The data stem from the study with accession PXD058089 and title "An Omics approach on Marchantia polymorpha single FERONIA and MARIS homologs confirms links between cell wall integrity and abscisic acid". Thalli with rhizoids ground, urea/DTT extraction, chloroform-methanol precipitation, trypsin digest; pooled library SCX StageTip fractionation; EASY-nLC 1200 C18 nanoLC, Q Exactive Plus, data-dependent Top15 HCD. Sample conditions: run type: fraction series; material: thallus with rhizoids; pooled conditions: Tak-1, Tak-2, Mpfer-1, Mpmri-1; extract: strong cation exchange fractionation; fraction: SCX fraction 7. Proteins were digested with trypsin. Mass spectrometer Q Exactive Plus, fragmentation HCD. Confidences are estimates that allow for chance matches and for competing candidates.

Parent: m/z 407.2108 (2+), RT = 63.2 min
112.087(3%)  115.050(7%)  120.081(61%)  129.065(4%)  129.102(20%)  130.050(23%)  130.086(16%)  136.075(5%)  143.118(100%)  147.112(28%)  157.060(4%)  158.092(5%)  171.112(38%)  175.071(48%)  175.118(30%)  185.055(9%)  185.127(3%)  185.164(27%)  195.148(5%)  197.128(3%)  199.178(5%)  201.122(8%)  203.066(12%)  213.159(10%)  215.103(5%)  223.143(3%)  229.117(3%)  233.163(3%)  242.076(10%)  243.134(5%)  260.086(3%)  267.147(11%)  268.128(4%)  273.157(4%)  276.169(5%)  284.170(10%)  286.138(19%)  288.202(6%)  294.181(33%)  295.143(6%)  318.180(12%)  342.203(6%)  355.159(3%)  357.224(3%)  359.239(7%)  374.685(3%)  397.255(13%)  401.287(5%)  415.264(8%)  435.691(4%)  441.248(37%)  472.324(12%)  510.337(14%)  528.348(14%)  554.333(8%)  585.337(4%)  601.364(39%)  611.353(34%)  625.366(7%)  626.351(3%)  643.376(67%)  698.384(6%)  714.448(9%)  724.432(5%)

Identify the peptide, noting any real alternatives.
DSGIFFK (prob. 0.99)

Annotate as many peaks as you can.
{"imm(F)": 120.081, "y1-H2O": 129.102, "y1-NH3": 130.086, "y1": 147.112, "a2": 175.071, "b2-H2O": 185.055, "b2": 203.066, "b3-H2O": 242.076, "b3": 260.086, "y2-H2O": 276.169, "y2": 294.181, "internal GIF": 318.180, "b4-H2O": 355.159, "y3": 441.248, "y4": 554.333, "y5": 611.353, "y6": 698.384}
Likely interfering peptide: VLEIAIR (2+, m/z 407.26): y1 175.118, b2 213.159, y2 288.202, b3 342.203, y3 359.239, y4 472.324, y5 601.364, y6 714.448